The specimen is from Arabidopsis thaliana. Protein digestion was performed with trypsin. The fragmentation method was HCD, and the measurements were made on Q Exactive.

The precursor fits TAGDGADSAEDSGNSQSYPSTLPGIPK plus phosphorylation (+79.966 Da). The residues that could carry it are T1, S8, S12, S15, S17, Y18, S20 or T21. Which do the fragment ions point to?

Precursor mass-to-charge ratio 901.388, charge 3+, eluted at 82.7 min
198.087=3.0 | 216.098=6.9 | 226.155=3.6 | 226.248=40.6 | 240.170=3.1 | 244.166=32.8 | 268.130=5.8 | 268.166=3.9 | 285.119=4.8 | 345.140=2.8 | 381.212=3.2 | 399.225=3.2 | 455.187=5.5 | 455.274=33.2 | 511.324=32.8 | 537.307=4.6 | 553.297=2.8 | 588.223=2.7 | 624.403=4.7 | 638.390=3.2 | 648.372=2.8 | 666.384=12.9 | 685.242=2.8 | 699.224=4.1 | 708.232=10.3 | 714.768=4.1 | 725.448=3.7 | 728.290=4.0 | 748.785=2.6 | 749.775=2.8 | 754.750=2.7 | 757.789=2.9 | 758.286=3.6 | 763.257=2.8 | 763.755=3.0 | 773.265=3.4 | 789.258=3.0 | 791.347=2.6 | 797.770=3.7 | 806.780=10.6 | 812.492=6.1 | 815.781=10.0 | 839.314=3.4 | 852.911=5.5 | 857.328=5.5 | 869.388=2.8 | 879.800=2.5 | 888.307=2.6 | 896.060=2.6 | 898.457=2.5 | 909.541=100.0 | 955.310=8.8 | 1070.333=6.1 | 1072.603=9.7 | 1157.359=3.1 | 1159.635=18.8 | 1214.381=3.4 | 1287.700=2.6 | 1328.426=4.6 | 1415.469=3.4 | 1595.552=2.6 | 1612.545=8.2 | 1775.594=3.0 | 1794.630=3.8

The modification must be on S8, not on S12, to fit b(10) at 955.310 and b(11) at 1070.333. With the modification on S8 there is a fit to b(4) at 345.140 and b(7) at 588.223; with it on T1 there is not. S8, not S15, is consistent with b(10) at 955.310, b(11) at 1070.333 and b(14) at 1328.426. The site is S8: TAGDGADS(+79.97)AEDSGNSQSYPSTLPGIPK.

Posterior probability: 0.98
What each peak is: 198.09: int. SQ-H2O, 216.10: int. SQ, 226.16: y(2)-H2O, 244.17: y(2), 268.17: int. LPG, 345.14: b(4), 399.23: int. PSTL, 455.19: b(6)-H2O, 455.27: y(9)^2, 511.32: y(5), 553.30: int. PSTLPG, 588.22: b(7), 624.40: y(6), 725.45: y(7), 728.29: b(9)-H3PO4, 812.49: y(8), 857.33: b(10)-H3PO4, 909.54: y(9), 955.31: b(10), 1070.33: b(11), 1072.60: y(10), 1157.36: b(12), 1159.64: y(11), 1214.38: b(13), 1287.70: y(12), 1328.43: b(14), 1415.47: b(15), 1612.55: b(17)-H2O, 1775.59: b(18)-H2O